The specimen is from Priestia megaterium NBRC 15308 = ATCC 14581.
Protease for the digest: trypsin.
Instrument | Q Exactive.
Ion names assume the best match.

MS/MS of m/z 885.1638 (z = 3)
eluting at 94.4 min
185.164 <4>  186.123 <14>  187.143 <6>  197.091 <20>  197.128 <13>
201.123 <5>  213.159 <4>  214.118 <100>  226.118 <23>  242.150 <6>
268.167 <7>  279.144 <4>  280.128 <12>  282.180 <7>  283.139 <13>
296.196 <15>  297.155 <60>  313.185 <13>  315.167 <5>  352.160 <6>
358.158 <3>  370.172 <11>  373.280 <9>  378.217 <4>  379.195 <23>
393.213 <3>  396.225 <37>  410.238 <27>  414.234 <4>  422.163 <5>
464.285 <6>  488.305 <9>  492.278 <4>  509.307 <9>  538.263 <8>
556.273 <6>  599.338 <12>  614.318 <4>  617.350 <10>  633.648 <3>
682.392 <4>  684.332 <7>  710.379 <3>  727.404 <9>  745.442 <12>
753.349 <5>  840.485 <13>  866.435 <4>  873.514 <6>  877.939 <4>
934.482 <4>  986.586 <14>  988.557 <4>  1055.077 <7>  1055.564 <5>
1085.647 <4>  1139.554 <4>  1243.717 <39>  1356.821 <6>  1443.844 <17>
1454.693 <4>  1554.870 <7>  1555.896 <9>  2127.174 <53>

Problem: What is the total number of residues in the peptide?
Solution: Peptide length = 25 residues.

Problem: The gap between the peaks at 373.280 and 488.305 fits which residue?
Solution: Subtraction gives 115.025, which matches the residue mass of aspartate (D) (115.027).

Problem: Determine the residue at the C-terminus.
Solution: Lysine, i.e. K.

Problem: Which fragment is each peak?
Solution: 373.28 [y3] | 187.14 [y3²⁺] | 488.31 [y4] | 617.35 [y5] | 745.44 [y6] | 873.51 [y7] | 986.59 [y8] | 1085.65 [y9] | 1243.72 [y11] | 1356.82 [y12] | 1443.84 [y13] | 2127.17 [y20] | 214.12 [b2] | 313.19 [b3] | 414.23 [b4] | 599.34 [y5-H2O] | 1554.87 [y14-NH3] | 1055.08 [y20-H2O²⁺] | 1055.56 [y20-NH3²⁺] | 197.09 [b2-NH3] | 396.23 [b4-H2O] | 509.31 [b5-H2O] | 186.12 [a2] | 185.16 [int(VL-CO)] | 201.12 [int(VT)] | 213.16 [int(VL)] | 226.12 [int(PQ)] | 242.15 [int(LQ)] | 283.14 [int(PQG)] | 297.16 [int(NVT-H2O)] | 315.17 [int(NVT)] | 358.16 [int(EDL)] | 370.17 [int(PQGS)] | 556.27 [int(PQGSSV)]

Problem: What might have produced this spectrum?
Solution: VNVTIPQGSSVQSIGTVLQKEDLIK
Confidence: almost certain